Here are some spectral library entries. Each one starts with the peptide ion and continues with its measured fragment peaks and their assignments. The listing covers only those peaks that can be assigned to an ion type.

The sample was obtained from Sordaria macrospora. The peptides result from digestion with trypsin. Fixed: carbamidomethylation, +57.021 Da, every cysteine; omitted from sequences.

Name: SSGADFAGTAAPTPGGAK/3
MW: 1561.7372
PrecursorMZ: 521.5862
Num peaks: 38
115.087 52 internal AA-CO
120.081 90 F immonium
127.087 64 internal PG-CO
129.066 99 internal GA
129.102 149 y(1)-H2O
143.081 45 internal AA
147.076 194 a(2)
147.113 72 y(1)
155.081 58 internal PG
157.061 36 b(2)-H2O
171.113 80 internal PT-CO
175.071 173 b(2)
186.087 39 internal GGA
199.107 73 internal PT
201.123 102 y(2)-NH3
214.082 63 b(3)-H2O
218.150 101 y(2)
244.092 143 internal GAD
283.140 111 internal PGGA
301.150 57 internal AGTA
400.146 41 b(5)-H2O
418.156 38 b(5)
429.245 875 y(5)
481.241 39 internal PTPGGA
530.291 100 y(6)
547.212 38 b(6)-H2O
565.223 61 b(6)
609.336 126 y(7)-H2O
618.254 36 b(7)-H2O
627.345 999 y(7)
636.261 42 b(7)
698.383 206 y(8)
769.420 106 y(9)
776.318 144 b(9)-H2O
847.354 39 b(10)-H2O
909.480 84 y(11)-H2O
927.484 46 y(11)
980.513 49 y(12)-H2O
Probability correct: 99%

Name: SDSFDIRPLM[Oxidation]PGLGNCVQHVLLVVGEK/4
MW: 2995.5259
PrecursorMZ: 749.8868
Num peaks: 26
272.088 209 b(3)-H2O
290.098 233 b(3)
333.176 303 y(3)
350.135 80 internal DSF
358.179 66 internal PLM[Oxidation]
432.246 243 y(4)
514.279 161 internal RPLM[Oxidation]
531.315 140 y(5)
589.779 68 b(10)^2+
607.000 209 y(17)^3+
644.402 117 y(6)
757.482 247 y(7)
776.419 263 y(14)^2+
778.091 208 y(21)^3+
821.373 121 b(7)
856.552 209 y(8)
861.473 122 y(16)^2+
909.995 999 y(17)^2+
993.608 381 y(9)
1031.519 92 b(9)
1114.548 74 b(10)-CH4SO
1121.667 269 y(10)
1178.550 159 b(10)
1220.737 78 y(11)
1494.794 90 y(13)
1664.898 178 y(15)
Probability correct: 99%